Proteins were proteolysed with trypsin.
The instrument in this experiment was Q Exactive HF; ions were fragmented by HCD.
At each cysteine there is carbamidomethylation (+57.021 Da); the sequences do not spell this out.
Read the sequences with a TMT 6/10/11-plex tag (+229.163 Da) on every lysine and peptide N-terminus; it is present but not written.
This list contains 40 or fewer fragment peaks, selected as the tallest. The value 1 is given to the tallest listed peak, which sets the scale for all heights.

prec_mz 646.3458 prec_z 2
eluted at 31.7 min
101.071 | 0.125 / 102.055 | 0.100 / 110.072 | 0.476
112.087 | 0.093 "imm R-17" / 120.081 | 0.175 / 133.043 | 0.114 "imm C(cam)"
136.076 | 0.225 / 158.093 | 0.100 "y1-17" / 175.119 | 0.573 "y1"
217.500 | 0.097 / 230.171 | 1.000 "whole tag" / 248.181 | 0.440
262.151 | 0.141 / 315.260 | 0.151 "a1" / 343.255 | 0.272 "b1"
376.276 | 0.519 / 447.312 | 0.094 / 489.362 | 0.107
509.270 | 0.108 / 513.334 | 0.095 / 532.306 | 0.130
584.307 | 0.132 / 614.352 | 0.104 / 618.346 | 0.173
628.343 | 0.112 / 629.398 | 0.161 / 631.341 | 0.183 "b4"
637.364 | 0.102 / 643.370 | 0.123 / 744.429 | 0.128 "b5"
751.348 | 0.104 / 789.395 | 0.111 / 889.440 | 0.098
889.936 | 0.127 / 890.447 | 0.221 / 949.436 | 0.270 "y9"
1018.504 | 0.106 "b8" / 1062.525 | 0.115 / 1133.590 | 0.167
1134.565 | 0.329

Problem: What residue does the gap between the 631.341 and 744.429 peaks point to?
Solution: Taking the difference yields 113.088, in agreement with leucine or isoleucine (L/I), residue mass 113.084.

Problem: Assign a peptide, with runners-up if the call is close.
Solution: LCGALGGCVR
ID confidence: almost certain

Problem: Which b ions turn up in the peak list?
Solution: b1, b4, b5 and b8.

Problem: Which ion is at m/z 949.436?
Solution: The ion at m/z 949.436 is y9, corresponding to the last 9 residues (CGALGGCVR), charge 1+.

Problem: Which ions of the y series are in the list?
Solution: y1 and y9.